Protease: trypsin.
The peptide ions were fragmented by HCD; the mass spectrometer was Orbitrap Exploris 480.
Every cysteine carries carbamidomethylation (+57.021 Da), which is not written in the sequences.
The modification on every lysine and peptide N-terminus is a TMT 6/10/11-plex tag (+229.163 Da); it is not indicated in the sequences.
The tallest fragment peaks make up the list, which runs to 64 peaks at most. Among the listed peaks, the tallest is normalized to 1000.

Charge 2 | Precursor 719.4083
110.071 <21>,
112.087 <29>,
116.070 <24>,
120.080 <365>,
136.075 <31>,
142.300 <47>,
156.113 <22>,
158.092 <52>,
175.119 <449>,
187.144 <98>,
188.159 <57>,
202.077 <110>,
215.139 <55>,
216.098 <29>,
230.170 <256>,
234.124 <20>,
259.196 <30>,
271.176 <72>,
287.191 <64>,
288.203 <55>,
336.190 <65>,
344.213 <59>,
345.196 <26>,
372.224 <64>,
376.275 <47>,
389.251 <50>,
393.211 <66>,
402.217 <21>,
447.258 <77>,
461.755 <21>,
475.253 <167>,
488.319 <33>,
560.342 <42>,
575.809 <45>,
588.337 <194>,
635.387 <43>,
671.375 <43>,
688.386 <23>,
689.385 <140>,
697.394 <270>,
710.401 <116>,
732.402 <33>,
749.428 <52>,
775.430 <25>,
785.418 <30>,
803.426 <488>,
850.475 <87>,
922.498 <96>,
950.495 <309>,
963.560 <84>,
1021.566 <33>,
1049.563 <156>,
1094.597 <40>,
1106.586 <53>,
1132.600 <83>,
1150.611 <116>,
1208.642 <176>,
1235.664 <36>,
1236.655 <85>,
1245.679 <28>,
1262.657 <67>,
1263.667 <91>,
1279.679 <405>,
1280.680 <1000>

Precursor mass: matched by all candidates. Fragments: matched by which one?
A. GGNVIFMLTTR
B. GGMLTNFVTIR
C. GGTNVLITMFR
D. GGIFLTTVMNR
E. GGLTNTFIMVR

Answer: B
How many b and y ions does each candidate match? 4 for A, 18 for B, 4 for C, 4 for D and 4 for E.

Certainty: firm, 99%
Labelled peaks:
112.087 immonium R-NH3
120.080 immonium F
158.092 y1-NH3
175.119 y1
187.144 internal LT-CO
215.139 internal LT
216.098 internal TN
230.170 whole tag
259.196 a1
271.176 y2-NH3
287.191 b1
288.203 y2
344.213 b2
372.224 y3-NH3
389.251 y3
447.258 a3
475.253 b3
488.319 y4
560.342 a4
588.337 b4
635.387 y5
671.375 b5-H2O
689.385 b5
710.401 parent-H2O^2
732.402 y6-NH3
749.428 y6
775.430 a6
785.418 b6-H2O
803.426 b6
850.475 y7
922.498 a7
950.495 b7
963.560 y8
1021.566 a8
1049.563 b8
1094.597 y9
1132.600 b9-H2O
1150.611 b9
1245.679 b10-H2O